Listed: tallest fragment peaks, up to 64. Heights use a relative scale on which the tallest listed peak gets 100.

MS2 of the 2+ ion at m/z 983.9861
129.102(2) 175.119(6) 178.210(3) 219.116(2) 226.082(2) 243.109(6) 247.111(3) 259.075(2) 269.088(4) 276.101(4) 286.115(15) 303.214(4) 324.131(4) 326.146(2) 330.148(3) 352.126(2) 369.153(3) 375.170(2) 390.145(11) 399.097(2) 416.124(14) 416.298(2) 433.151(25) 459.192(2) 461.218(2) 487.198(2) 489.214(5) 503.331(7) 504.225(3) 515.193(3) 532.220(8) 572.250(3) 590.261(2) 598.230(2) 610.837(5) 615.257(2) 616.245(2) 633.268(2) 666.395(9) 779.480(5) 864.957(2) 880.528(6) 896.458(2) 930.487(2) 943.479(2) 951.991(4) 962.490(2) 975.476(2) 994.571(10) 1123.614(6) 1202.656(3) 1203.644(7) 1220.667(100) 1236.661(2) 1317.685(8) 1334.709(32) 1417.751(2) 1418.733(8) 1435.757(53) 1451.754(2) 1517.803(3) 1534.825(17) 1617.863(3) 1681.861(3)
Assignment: [Acetyl]-N[Deamidated]QM[Oxidation]VTNPENTIYSIKR - moderate; [Acetyl]-NQ[Deamidated]M[Oxidation]VTNPENTIYSIKR - very low
The site of the modification is ambiguous.
Annotated peaks, taking the likeliest candidate: 175.119 -> y1, 219.116 -> internal M[Oxidation]V-CO, 247.111 -> internal M[Oxidation]V, 276.101 -> internal QM[Oxidation], 303.214 -> y2, 375.170 -> internal QM[Oxidation]V, 416.298 -> y3, 503.331 -> y4, 610.837 -> y10++, 666.395 -> y5, 779.480 -> y6, 880.528 -> y7, 896.458 -> y15-H2O++, 951.991 -> precursor-CH4SO++, 975.476 -> precursor-NH3++, 994.571 -> y8, 1123.614 -> y9, 1202.656 -> y10-H2O, 1203.644 -> y10-NH3, 1220.667 -> y10, 1317.685 -> y11-NH3, 1334.709 -> y11, 1417.751 -> y12-H2O, 1418.733 -> y12-NH3, 1435.757 -> y12, 1517.803 -> y13-NH3, 1534.825 -> y13, 1617.863 -> y14-CH4SO, 1681.861 -> y14

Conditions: The sample was obtained from Borreliella burgdorferi. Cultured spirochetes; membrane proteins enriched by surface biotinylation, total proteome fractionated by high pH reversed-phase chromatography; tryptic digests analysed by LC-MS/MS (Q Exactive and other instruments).